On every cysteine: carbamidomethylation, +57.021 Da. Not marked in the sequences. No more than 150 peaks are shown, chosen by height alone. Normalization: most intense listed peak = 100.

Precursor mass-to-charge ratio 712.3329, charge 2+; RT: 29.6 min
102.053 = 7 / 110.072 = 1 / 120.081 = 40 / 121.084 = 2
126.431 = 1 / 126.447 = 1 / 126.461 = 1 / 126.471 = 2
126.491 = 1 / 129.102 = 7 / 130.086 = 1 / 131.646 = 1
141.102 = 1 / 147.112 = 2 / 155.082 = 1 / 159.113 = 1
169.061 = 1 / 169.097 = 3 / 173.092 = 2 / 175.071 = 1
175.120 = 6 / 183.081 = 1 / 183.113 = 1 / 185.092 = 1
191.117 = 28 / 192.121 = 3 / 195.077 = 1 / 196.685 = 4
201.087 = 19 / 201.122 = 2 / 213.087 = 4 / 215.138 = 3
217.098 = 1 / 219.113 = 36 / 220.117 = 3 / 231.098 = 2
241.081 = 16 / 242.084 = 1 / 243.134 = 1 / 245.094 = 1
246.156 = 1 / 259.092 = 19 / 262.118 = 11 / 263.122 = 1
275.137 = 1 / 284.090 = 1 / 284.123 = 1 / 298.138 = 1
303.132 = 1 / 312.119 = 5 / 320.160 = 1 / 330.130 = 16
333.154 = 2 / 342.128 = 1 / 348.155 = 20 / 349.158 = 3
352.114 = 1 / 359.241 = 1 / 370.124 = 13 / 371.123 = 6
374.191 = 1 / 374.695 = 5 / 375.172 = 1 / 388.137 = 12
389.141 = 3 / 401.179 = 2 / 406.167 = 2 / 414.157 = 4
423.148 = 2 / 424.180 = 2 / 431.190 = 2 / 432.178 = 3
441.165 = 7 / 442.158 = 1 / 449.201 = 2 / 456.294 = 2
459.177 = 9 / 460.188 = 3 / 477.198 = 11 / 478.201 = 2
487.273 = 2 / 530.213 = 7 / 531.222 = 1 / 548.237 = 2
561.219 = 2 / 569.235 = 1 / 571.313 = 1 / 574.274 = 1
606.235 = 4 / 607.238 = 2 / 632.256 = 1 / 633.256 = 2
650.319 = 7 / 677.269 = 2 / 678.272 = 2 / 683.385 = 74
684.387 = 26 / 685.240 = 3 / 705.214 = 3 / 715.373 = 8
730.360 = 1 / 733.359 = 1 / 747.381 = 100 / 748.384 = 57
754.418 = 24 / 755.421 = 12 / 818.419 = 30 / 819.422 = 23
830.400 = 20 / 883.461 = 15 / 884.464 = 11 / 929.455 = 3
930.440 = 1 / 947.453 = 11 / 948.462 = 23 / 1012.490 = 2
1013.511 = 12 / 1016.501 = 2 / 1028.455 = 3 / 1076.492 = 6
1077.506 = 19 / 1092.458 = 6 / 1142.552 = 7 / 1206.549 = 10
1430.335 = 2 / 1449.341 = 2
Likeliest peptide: M[Oxidation]SLEEAANSSAAAR
Estimated confidence: 90%
Also possible: none in contention
PTMs: oxidation on M1
Molecular formula: C55H94N18O24S
Monoisotopic mass: 1422.6409 Da
Intensity explained: 33%
Cleavages seen: 6 of 13
Protein: NWD NACHT-NTPase N-terminal domain-containing protein (SMACR_08409, A0A8S8ZFJ1)
Taxon: Sordaria macrospora
Observed mass: 1422.651 Da
Order taken from the database: M1-L3, A7-A12
Matched peaks: 175.12 -> y1, 246.16 -> y2, 312.12 -> EEA-H2O internal, 320.16 -> a3, 330.13 -> EEA internal, 348.16 -> b3, 349.16 -> b3 13C, 374.19 -> y8++, 477.20 -> b4, 478.20 -> b4 13C, 606.24 -> b5, 607.24 -> b5 13C, 677.27 -> b6, 678.27 -> b6 13C, 730.36 -> y8-NH3, 747.38 -> y8, 748.38 -> y8 13C, 818.42 -> y9, 819.42 -> y9 13C, 929.46 -> y10-H2O, 930.44 -> y10-NH3, 947.45 -> y10, 1076.49 -> y11

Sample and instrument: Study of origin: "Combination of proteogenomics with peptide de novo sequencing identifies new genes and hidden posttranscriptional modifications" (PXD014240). The origin of the sample is Sordaria macrospora. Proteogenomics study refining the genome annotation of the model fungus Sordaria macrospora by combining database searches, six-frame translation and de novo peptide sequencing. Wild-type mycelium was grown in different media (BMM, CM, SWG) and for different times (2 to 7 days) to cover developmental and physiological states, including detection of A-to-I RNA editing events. The sample: strain: R19027 (wild type); genotype: wild type; genome: PRJNA391581; material: mycelium; time: 7 days; medium: BMM liquid medium; method: trypsin digestion, pH 8. Proteins were cut into peptides with trypsin.